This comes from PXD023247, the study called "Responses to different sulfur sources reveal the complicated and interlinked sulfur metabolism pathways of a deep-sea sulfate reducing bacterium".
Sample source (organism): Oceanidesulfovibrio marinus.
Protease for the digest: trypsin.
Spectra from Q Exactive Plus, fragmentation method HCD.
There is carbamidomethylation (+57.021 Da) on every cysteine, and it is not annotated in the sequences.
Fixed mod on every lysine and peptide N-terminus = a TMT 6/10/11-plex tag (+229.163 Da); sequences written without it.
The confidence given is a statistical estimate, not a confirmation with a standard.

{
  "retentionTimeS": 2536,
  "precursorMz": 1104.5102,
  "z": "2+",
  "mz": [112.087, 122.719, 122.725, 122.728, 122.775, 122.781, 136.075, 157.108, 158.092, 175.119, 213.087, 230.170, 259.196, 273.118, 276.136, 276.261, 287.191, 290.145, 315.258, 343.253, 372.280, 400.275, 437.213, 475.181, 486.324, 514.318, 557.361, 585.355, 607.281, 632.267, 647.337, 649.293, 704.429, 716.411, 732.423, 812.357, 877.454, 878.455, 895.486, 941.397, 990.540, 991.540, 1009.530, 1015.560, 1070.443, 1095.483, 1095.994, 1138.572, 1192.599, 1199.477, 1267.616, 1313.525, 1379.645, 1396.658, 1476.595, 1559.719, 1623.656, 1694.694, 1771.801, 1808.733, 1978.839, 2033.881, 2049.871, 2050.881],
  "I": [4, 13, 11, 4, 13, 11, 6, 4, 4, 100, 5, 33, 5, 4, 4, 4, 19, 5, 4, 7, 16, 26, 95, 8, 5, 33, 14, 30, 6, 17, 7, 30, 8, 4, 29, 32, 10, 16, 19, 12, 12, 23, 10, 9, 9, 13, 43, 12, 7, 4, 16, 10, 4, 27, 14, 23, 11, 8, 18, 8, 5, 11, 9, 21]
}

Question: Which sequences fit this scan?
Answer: GLNAFYNEEEYPDFDR (high)

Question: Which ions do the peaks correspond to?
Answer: 112.087 = imm. R-NH3; 136.075 = imm. Y; 157.108 = y1-H2O; 158.092 = y1-NH3; 175.119 = y1; 213.087 = internal-PD; 230.170 = intact tag; 259.196 = a1; 273.118 = y2-NH3; 287.191 = b1; 290.145 = y2; 372.280 = a2; 400.275 = b2; 437.213 = y3; 475.181 = internal-PDFD; 486.324 = a3; 514.318 = b3; 557.361 = a4; 585.355 = b4; 632.267 = y5-NH3; 649.293 = y5; 704.429 = a5; 732.423 = b5; 812.357 = y6; 878.455 = b6-NH3; 895.486 = b6; 941.397 = y7; 1009.530 = b7; 1070.443 = y8; 1095.994 = prec-NH3++; 1138.572 = b8; 1199.477 = y9; 1267.616 = b9; 1313.525 = y10; 1396.658 = b10; 1476.595 = y11; 1559.719 = b11; 1623.656 = y12; 1694.694 = y13; 1771.801 = b13; 1808.733 = y14; 2033.881 = b15

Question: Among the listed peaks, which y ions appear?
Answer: y1, y2, y3, y5, y6, y7, y8, y9, y10, y11, y12, y13 and y14.

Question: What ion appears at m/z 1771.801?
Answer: At m/z 1771.801 the ion is b13, which denotes the first 13 residues (GLNAFYNEEEYPD), charge 1+.